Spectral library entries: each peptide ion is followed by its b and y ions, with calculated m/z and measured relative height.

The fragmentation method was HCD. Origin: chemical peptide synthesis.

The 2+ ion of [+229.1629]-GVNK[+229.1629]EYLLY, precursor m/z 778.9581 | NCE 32
	182.081=1 = y1
	287.192=3 = b1
	295.165=2 = y2
	386.260=4 = b2
	429.284=4 = b4++
	493.805=26 = b5++
	500.303=2 = b3
	575.337=62 = b6++
	631.879=100 = b7++
	688.421=71 = b8++
	986.604=2 = b5
	1149.667=2 = b6
	1171.656=2 = y7
	1262.751=2 = b7

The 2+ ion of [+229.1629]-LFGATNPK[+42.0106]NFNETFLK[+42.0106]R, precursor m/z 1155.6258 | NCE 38
	175.119=37 = y1
	343.254=100 = b1
	345.224=11 = y2
	458.309=8 = y3
	490.323=42 = b2
	547.344=45 = b3
	605.377=10 = y4
	618.381=42 = b4
	681.374=4 = b10++
	706.425=26 = y5
	719.429=31 = b5
	739.394=3 = y11++
	833.472=62 = b6
	835.467=12 = y6
	930.525=4 = b7
	949.510=11 = y7
	1096.579=11 = y8
	1100.630=8 = b8
	1210.621=14 = y9
	1214.673=5 = b9
	1361.741=2 = b10
	1380.727=3 = y10
	1475.784=2 = b11
	1477.780=23 = y11
	1591.823=6 = y12
	1692.870=3 = y13
	1820.929=3 = y15

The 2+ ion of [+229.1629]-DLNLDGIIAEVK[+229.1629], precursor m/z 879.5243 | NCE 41
	345.197=100 = b1
	376.276=62 = y1
	458.281=32 = b2
	475.344=38 = y2
	572.324=68 = b3
	604.387=20 = y3
	675.424=31 = y4
	685.408=17 = b4
	788.508=20 = y5
	800.435=61 = b5
	857.457=58 = b6
	901.592=3 = y6
	958.613=17 = y7
	970.541=32 = b7
	1073.640=6 = y8
	1083.625=13 = b8
	1154.662=7 = b9
	1186.724=3 = y9
	1283.704=6 = b10
	1300.767=2 = y10
	1382.773=1 = b11
	1413.851=1 = y11

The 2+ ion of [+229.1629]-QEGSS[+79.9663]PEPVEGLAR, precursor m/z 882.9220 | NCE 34
	175.119=24 = y1
	246.156=4 = y2
	358.229=33 = b1
	359.240=3 = y3
	416.262=46 = y4
	487.271=30 = b2
	544.293=13 = b3
	545.304=11 = y5
	631.325=15 = b4
	741.425=66 = y7
	798.323=3 = b5
	870.468=3 = y8
	967.521=100 = y9
	1024.419=16 = b7
	1349.582=3 = b10

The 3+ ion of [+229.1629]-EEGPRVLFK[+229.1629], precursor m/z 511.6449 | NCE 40
	359.213=29 = b1
	376.276=41 = y1
	399.719=27 = b5++
	449.253=3 = b6++
	488.255=39 = b2
	494.829=5 = y6++
	505.795=5 = b7++
	523.344=100 = y2
	545.277=48 = b3
	579.329=5 = b8++
	587.861=16 = y8++
	636.428=42 = y3
	642.330=4 = b4
	735.497=20 = y4
	1010.583=1 = b7
	1157.652=2 = b8

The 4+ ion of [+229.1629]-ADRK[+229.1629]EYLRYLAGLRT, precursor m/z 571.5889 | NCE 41
	120.066=19 = y1
	276.167=9 = y2
	286.671=6 = b3++
	301.207=19 = b1
	353.550=9 = b5+++
	416.234=75 = b2
	446.272=22 = y4
	465.300=3 = b4++
	475.283=9 = y8++
	497.633=25 = b8+++
	517.309=47 = y5
	529.822=19 = b5++
	531.825=44 = y9++
	551.987=3 = b9+++
	571.340=91 = y12+++
	572.335=62 = b3
	589.682=34 = b10+++
	611.353=6 = b6++
	613.356=25 = y10++
	623.374=38 = y13+++
	630.393=31 = y6
	632.368=28 = b12+++
	661.716=19 = y14+++
	667.895=16 = b7++
	670.063=100 = b13+++
	793.457=34 = y7
	948.049=9 = b12++

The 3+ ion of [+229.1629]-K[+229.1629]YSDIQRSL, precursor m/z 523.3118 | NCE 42
	132.102=6 = y1
	219.134=8 = y2
	294.218=8 = b1++
	375.235=3 = y3
	375.749=5 = b2++
	419.265=4 = b3++
	476.779=100 = b4++
	503.294=12 = y4
	533.321=12 = b5++
	597.350=9 = b6++
	616.378=18 = y5
	731.405=2 = y6
	818.437=3 = y7
	952.550=2 = b4
	981.500=4 = y8

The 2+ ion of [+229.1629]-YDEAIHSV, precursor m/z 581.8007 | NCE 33
	205.118=5 = y2
	342.177=28 = y3
	393.234=2 = b1
	455.261=1 = y4
	479.745=41 = b6++
	508.260=9 = b2
	523.261=25 = b7++
	637.303=12 = b3
	655.341=1 = y6
	708.340=57 = b4
	821.424=100 = b5
	958.483=3 = b6

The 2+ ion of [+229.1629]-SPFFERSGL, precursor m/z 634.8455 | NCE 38
	132.102=11 = y1
	189.123=16 = y2
	276.155=8 = y3
	317.202=100 = b1
	414.255=2 = b2
	432.257=31 = y4
	476.748=6 = y8++
	497.271=31 = b6++
	540.787=6 = b7++
	561.323=51 = b3
	569.298=11 = b8++
	708.392=46 = b4
	837.434=27 = b5
	855.436=12 = y7
	952.489=75 = y8

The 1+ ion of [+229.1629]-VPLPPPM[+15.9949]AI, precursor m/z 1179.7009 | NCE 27
	329.239=10 = b1
	426.291=2 = b2
	447.227=5 = y4
	539.375=38 = b3
	544.280=9 = y5
	636.428=8 = b4
	641.333=100 = y6
	733.481=1 = b5
	851.470=15 = y8
	1048.606=2 = b8

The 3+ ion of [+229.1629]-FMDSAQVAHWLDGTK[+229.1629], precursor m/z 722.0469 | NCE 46
	376.276=34 = y1
	377.239=29 = b1
	477.323=10 = y2
	508.279=20 = b2
	534.345=73 = y3
	623.306=80 = b3
	649.372=32 = y4
	710.338=67 = b4
	762.456=27 = y5
	781.375=63 = b5
	909.434=100 = b6
	948.535=12 = y6
	1008.502=26 = b7
	1079.539=16 = b8
	1085.594=1 = y7

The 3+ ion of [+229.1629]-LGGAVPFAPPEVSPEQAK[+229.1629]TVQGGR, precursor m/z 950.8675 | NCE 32
	175.119=3 = y1
	289.162=3 = y3
	343.254=13 = b1
	400.276=3 = b2
	417.220=3 = y4
	457.297=3 = b3
	528.334=35 = b4
	587.349=10 = y9++
	617.337=6 = y6
	627.403=100 = b5
	700.396=23 = y11++
	743.912=13 = y12++
	793.447=13 = y13++
	871.524=16 = b7
	906.494=6 = y15++
	942.561=52 = b8
	955.021=90 = y16++
	990.539=10 = y17++
	1112.600=32 = y19++
	1254.674=3 = y23++
	1399.786=6 = y11
	1486.818=3 = y12

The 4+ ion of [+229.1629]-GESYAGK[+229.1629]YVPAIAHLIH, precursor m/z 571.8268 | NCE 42
	156.077=43 = y1
	235.147=3 = y6+++
	260.156=5 = y4++
	269.161=15 = y2
	287.192=3 = b1
	295.674=3 = y5++
	352.216=1 = y6++
	382.245=7 = y3
	416.234=12 = b2
	436.261=6 = y8++
	503.266=40 = b3
	519.304=7 = y4
	576.327=100 = b7++
	590.341=5 = y5
	657.858=35 = b8++
	666.330=24 = b4
	703.425=2 = y6
	707.393=11 = b9++
	737.367=3 = b5
	774.462=2 = y7
	791.438=4 = b11++
	794.388=2 = b6
	871.515=4 = y8

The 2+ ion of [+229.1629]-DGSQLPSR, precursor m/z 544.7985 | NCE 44
	175.119=57 = y1
	262.151=3 = y2
	344.193=4 = y6++
	345.197=100 = b1
	359.204=27 = y3
	402.219=4 = b2
	472.288=8 = y4
	489.251=18 = b3
	600.346=3 = y5
	617.309=59 = b4
	687.378=3 = y6
	730.393=16 = b5
	744.400=77 = y7